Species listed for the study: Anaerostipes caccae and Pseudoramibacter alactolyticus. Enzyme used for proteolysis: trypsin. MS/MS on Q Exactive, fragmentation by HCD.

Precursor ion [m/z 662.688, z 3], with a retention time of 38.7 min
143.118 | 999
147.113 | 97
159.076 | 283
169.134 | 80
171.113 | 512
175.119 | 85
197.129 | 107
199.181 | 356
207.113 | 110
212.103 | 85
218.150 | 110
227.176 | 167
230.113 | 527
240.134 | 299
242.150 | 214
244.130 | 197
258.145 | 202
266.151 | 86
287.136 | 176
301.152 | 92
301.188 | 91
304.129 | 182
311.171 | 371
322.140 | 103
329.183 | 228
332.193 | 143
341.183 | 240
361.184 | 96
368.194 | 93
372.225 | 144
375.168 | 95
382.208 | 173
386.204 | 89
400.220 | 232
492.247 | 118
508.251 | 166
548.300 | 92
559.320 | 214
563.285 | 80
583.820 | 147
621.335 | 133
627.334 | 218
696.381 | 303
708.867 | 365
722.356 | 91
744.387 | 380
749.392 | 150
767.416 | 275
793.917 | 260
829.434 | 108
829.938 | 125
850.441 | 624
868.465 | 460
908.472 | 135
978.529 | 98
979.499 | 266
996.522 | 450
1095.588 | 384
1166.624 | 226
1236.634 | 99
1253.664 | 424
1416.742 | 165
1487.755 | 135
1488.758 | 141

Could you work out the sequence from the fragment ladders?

Precursor at m/z 662.688 and 3+, hence neutral mass 1985.042 Da.

y series, read from the C-terminus, starting from water plus a proton (19.018):
y1 147.113: +128.095 = K
y2 218.150: +71.037 = A
y3 332.193: +114.043 = N
y5 559.320: +227.127 = a gap (could be A + R, or L/I + N, or Q + V, in either order)
y6 696.381: +137.061 = H
y7 767.416: +71.035 = A
y8 868.465: +101.049 = T
y9 996.522: +128.057 = Q
y10 1095.588: +99.066 = V
y11 1166.624: +71.036 = A
y12 1253.664: +87.040 = S
y13 1416.742: +163.078 = Y
MH+ exceeds the last y ion by 569.31, corresponding to a stretch of undetermined residues

b ladder, starting at 1.007 for a proton, read from the N-terminus:
b2 171.113: +170.106 = a gap (could be A + V, or G + L/I, in either order)
b3 258.145: +87.032 = S
b4 329.183: +71.038 = A
b5 400.220: +71.037 = A

Given the precursor mass, the b ion at 400.220 and the y ion at 1416.742 break bonds that are 170.09 apart: a gap (could be A + V, or G + L/I, in either order)

Combined: (170.106 Da)SAA(170.09 Da)YSAVQTAH(227.127 Da)NAK. These steps give only the mass of each gap.

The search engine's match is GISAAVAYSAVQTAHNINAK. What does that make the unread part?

170.106 = GI (calculated 170.106)
170.09 = VA (calculated 170.106)
227.127 = NI (calculated 227.127)
Calculated mass 1985.033 Da; observed 1985.042 Da.

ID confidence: 99%
Peak annotations: {"143.118": "a2", "147.113": "y1", "159.076": "internal SA", "171.113": "b2", "212.103": "internal QT-H2O", "218.150": "y2", "230.113": "internal QT", "240.134": "b3-H2O", "242.150": "internal AAV", "258.145": "b3", "301.152": "internal QTA", "301.188": "a4", "304.129": "internal AYS-H2O", "311.171": "b4-H2O", "322.140": "internal AYS", "329.183": "b4", "332.193": "y3", "372.225": "a5", "382.208": "b5-H2O", "386.204": "internal SAVQ", "400.220": "b5", "548.300": "y10++", "559.320": "y5", "583.820": "y11++", "627.334": "y12++", "696.381": "y6", "708.867": "y13++", "744.387": "y14++", "767.416": "y7", "793.917": "y15++", "829.434": "y16++", "829.938": "y16++ iso1", "868.465": "y8", "908.472": "y18++", "979.499": "y9-NH3", "996.522": "y9", "1095.588": "y10", "1166.624": "y11", "1236.634": "y12-NH3", "1253.664": "y12", "1416.742": "y13", "1487.755": "y14", "1488.758": "y14 iso1"}